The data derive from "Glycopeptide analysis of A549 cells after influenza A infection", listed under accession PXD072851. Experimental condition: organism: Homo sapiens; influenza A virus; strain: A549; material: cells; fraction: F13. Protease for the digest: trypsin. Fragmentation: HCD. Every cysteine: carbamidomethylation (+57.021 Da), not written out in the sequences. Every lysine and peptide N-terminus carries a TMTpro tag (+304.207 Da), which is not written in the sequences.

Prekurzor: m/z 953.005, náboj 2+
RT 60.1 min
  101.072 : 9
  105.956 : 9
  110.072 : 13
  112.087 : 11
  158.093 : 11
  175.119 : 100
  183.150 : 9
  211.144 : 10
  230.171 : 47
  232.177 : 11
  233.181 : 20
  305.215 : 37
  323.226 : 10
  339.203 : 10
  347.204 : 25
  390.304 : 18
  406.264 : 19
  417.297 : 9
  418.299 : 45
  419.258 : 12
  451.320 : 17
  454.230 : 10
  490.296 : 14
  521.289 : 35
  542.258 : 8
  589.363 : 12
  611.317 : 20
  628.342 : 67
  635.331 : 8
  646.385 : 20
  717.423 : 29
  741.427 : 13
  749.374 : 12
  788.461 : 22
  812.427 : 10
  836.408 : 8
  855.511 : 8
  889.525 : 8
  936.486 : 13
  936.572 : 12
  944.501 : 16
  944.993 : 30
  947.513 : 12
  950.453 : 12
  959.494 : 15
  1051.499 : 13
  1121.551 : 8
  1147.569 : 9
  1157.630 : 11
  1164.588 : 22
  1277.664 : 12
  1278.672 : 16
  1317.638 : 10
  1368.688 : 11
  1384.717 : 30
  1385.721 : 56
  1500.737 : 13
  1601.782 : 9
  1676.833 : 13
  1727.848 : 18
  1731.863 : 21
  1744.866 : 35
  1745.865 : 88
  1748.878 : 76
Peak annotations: 101.072 is Q immonium, 112.087 is R-NH3 immonium, 158.093 is y1-NH3, 175.119 is y1, 305.215 is cleaved tag, 339.203 is internal PLQ, 406.264 is b1, 454.230 is internal PLQD, 521.289 is b2, 611.317 is y5-NH3, 628.342 is y5, 635.331 is b3, 741.427 is y6, 749.374 is b4, 836.408 is b5, 944.501 is precursor-NH3++, 950.453 is b6, 1051.499 is b7, 1164.588 is b8, 1277.664 is b9, 1278.672 is b9 isotope, 1384.717 is y12
Assignment: TDNNSNTLLPLQDR (confident)
PTMs: only the fixed ones; Calculated mass: 1903.9924 Da; Bonds covered: 10 of 13; Source protein: Isoform 4 of Cytoplasmic polyadenylation element-binding protein 2 (CPEB2, Q7Z5Q1-5); Position in protein: 200-213; Organism: Homo sapiens; Measured neutral mass: 1903.995 Da; Order not shown by the fragments: P10-D13